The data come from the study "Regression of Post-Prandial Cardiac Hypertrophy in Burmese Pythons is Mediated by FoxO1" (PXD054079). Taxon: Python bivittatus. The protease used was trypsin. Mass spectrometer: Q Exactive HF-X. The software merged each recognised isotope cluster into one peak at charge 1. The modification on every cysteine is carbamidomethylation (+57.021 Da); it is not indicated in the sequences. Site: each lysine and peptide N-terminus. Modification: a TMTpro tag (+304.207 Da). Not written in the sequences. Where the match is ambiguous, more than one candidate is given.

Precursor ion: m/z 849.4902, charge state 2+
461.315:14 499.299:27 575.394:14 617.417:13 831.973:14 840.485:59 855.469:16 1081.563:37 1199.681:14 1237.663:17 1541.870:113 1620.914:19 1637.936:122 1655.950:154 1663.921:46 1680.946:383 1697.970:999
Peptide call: RRPEIGGELGGPR
Certainty: high
Molecular formula: C66[13C]7H125N23[15N]2O21
Theoretical neutral mass: 1696.9657 Da
Error: +0.1 ppm
Organism: Python bivittatus
Order taken from the database: P3-E4, I5-E8, L9-R13
Identified fragments: 499.299 y5 | 855.469 y9 | 1081.563 y11 | 1237.663 y12 | 461.315 b1 | 617.417 b2 | 1199.681 b8 | 840.485 parent-H2O++ | 1697.970 parent